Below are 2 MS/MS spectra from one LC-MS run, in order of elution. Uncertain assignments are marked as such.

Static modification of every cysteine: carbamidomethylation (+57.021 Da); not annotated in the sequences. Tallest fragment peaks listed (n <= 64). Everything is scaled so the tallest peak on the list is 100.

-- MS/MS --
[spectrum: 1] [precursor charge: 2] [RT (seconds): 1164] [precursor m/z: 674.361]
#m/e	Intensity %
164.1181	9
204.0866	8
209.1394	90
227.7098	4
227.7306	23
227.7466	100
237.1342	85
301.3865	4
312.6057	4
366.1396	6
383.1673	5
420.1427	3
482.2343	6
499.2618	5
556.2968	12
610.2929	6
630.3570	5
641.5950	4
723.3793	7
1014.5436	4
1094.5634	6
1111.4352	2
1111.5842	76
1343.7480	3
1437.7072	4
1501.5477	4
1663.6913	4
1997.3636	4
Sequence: HVPGGGNVQIQNK (confidence 80%)
Identified fragments:
630.3570	y_5
1111.5842	y_11
556.2968	y_11++
237.1342	b_2
499.2618	y_10-NH3++
1094.5634	y_11-NH3
209.1394	a_2
383.1673	internal PGGGN
482.2343	internal PGGGNV

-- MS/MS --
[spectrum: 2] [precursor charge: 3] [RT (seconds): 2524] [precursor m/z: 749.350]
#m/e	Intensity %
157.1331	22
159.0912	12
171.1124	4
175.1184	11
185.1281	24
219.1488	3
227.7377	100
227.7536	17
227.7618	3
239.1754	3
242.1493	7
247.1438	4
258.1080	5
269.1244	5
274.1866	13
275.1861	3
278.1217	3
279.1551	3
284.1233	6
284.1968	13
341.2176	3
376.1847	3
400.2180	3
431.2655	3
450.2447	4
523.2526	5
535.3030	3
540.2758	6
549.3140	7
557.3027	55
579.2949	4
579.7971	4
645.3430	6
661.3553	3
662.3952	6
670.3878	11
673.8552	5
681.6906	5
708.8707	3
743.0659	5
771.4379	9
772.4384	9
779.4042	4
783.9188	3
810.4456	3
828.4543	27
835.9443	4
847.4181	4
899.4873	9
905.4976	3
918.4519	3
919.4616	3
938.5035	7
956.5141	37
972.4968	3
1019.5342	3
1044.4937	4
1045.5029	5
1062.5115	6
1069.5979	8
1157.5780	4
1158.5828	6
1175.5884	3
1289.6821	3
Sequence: LQVYCDMTTDGGGWIVFQR (confidence 90%)
Intensity explained: 10%
Identified fragments:
175.1184	y_1
450.2447	y_3
549.3140	y_4
662.3952	y_5
905.4976	y_7
1019.5342	y_9
242.1493	b_2
341.2176	b_3
159.0912	Imm-W
Probable co-eluting peptide: AIVFETGEAGSILGAGTLPGEVR [z=3] - b_2 185.1281, y_2 274.1866, b_3 284.1968, b_4 431.2655, y_5 557.3027, b_6 661.3553, y_6 670.3878, y_7 771.4379, y_8 828.4543, b_8 847.4181, y_9 899.4873, b_9 918.4519, y_10 956.5141, b_11 1062.5115, y_11 1069.5979, b_12 1175.5884

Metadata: Digestion: trypsin. Ions fragmented via HCD.